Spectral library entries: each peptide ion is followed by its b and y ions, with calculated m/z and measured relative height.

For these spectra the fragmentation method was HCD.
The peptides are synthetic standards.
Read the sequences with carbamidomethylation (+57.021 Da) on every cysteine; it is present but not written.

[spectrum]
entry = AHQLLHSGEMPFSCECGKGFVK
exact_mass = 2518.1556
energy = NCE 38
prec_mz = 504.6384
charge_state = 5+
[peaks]
m/z 147.113, intensità 489 y1
m/z 197.128, intensità 63 y3(2+)
m/z 209.103, intensità 475 b2
m/z 246.181, intensità 85 y2
m/z 337.162, intensità 135 b3
m/z 350.698, intensità 98 b6(2+)
m/z 394.214, intensità 88 b7(2+)
m/z 401.198, intensità 31 b11(3+)
m/z 422.725, intensità 107 b8(2+)
m/z 487.246, intensità 999 b9(2+)
m/z 542.749, intensità 128 y9(2+)
m/z 552.766, intensità 115 b10(2+)
m/z 563.330, intensità 94 b5
m/z 578.366, intensità 39 y5
m/z 586.265, intensità 162 y10(2+)
m/z 635.388, intensità 96 y6
m/z 700.389, intensità 85 b6
m/z 795.418, intensità 97 y7
m/z 844.442, intensità 51 b8
m/z 924.461, intensità 79 y8
m/z 973.485, intensità 108 b9
m/z 1171.523, intensità 34 y10

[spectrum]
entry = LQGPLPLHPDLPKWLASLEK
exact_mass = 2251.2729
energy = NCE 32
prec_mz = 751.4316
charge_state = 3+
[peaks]
m/z 147.113, intensità 132 y1
m/z 242.150, intensità 564 b2
m/z 276.155, intensità 58 y2
m/z 299.171, intensità 153 b3
m/z 389.239, intensità 64 y3
m/z 476.271, intensità 135 y4
m/z 536.313, intensità 68 y9(2+)
m/z 547.309, intensità 135 y5
m/z 592.856, intensità 49 y10(2+)
m/z 660.393, intensità 85 y6
m/z 698.895, intensità 228 y12(2+)
m/z 767.425, intensità 190 y13(2+)
m/z 846.472, intensità 134 y7
m/z 872.493, intensità 686 y15(2+)
m/z 929.035, intensità 66 y16(2+)
m/z 974.567, intensità 63 y8
m/z 977.562, intensità 172 y17(2+)
m/z 1006.072, intensità 999 y18(2+)
m/z 1068.584, intensità 66 b10
m/z 1071.620, intensità 132 y9
m/z 1396.783, intensità 488 y12

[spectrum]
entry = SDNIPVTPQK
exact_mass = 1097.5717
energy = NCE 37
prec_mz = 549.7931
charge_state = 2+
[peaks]
m/z 147.113, intensità 34 y1
m/z 203.066, intensità 339 b2
m/z 275.171, intensità 77 y2
m/z 317.109, intensità 420 b3
m/z 335.200, intensità 60 y6(2+)
m/z 372.224, intensità 999 y3
m/z 430.193, intensità 34 b4
m/z 473.272, intensità 255 y4
m/z 572.340, intensità 38 y5
m/z 669.393, intensità 811 y6
m/z 782.477, intensità 17 y7
m/z 896.520, intensità 6 y8

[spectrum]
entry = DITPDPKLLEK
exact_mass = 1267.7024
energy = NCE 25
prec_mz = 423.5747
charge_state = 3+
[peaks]
m/z 147.113, intensità 59 y1
m/z 229.118, intensità 191 b2
m/z 276.155, intensità 20 y2
m/z 315.713, intensità 2 y5(2+)
m/z 330.166, intensità 93 b3
m/z 364.239, intensità 726 y6(2+)
m/z 389.239, intensità 23 y3
m/z 421.753, intensità 51 y7(2+)
m/z 470.279, intensità 345 y8(2+)
m/z 502.324, intensità 69 y4
m/z 520.803, intensità 999 y9(2+)
m/z 542.246, intensità 6 b5
m/z 630.419, intensità 41 y5
m/z 727.471, intensità 206 y6
m/z 842.498, intensità 53 y7
m/z 939.551, intensità 13 y8

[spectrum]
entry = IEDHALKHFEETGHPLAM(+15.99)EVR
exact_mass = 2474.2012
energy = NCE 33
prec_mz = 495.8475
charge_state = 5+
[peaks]
m/z 175.119, intensità 238 y1
m/z 243.134, intensità 78 b2
m/z 248.114, intensità 36 b4(2+)
m/z 274.187, intensità 511 y2
m/z 283.632, intensità 17 b5(2+)
m/z 358.161, intensità 22 b3
m/z 403.230, intensità 159 y3
m/z 416.223, intensità 999 y7(2+)
m/z 462.222, intensità 18 y12(3+)
m/z 472.751, intensità 33 b8(2+)
m/z 484.753, intensità 38 y8(2+)
m/z 495.220, intensità 48 b4
m/z 513.263, intensità 24 y9(2+)
m/z 546.285, intensità 51 b9(2+)
m/z 548.930, intensità 72 b14(3+)
m/z 550.265, intensità 173 y4
m/z 556.931, intensità 133 y14(3+)
m/z 563.787, intensità 63 y10(2+)
m/z 581.281, intensità 72 b15(3+)
m/z 599.630, intensità 33 y15(3+)
m/z 610.807, intensità 39 b10(2+)
m/z 618.976, intensità 38 b16(3+)
m/z 621.302, intensità 585 y5
m/z 628.309, intensità 92 y11(2+)
m/z 637.324, intensità 55 y16(3+)
m/z 642.655, intensità 40 b17(3+)
m/z 661.004, intensità 101 y17(3+)
m/z 675.328, intensità 41 b11(2+)
m/z 679.341, intensità 53 b6
m/z 692.830, intensità 135 y12(2+)
m/z 734.387, intensità 334 y6
m/z 754.362, intensità 126 b13(2+)
m/z 766.364, intensità 274 y13(2+)
m/z 822.892, intensità 76 b14(2+)
m/z 831.439, intensità 365 y7
m/z 834.894, intensità 27 y14(2+)

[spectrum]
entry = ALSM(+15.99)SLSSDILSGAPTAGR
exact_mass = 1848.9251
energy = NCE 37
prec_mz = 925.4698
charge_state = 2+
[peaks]
m/z 175.119, intensità 131 y1
m/z 185.128, intensità 145 b2
m/z 232.140, intensità 116 y2
m/z 272.160, intensità 160 b3
m/z 303.178, intensità 97 y3
m/z 404.225, intensità 46 y4
m/z 419.196, intensità 41 b4
m/z 501.278, intensità 788 y5
m/z 506.228, intensità 67 b5
m/z 572.315, intensità 139 y6
m/z 619.312, intensità 26 b6
m/z 629.337, intensità 438 y7
m/z 716.369, intensità 712 y8
m/z 716.376, intensità 712 y15(2+)
m/z 829.453, intensità 660 y9
m/z 908.403, intensità 16 b9
m/z 942.537, intensità 572 y10
m/z 1057.564, intensità 287 y11
m/z 1144.596, intensità 480 y12
m/z 1231.628, intensità 999 y13
m/z 1344.712, intensità 256 y14
m/z 1431.744, intensità 309 y15